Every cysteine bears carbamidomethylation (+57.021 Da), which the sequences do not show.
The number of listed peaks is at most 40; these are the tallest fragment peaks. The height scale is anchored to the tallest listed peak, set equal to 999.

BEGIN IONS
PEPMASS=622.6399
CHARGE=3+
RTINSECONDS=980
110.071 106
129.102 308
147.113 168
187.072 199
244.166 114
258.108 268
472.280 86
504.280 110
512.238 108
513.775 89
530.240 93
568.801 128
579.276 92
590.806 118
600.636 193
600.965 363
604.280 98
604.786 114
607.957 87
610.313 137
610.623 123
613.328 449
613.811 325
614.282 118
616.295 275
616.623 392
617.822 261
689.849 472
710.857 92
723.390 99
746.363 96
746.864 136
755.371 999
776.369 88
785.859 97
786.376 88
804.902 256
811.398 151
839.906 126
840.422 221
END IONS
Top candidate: DAAVMNQEPAGHRTVNR
How sure: 0.90
Other possibilities: -
Modifications: none
Elemental formula: C75H124N28O26S
Theoretical neutral mass: 1864.8962 Da
Precursor mass error: +0.9 ppm
Intensity explained: 38%
Precursor neutral mass: 1864.898 Da
Annotated peaks:
110.071: H immonium
187.072: b2
258.108: b3
504.280: y9++
568.801: y10++
689.849: y12++
746.363: y13-H2O++
746.864: y13-NH3++
755.371: y13++
804.902: y14++
840.422: y15++

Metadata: The sample: run type: standard. Note that fragmentation was by HCD. The peptides are synthetic standards.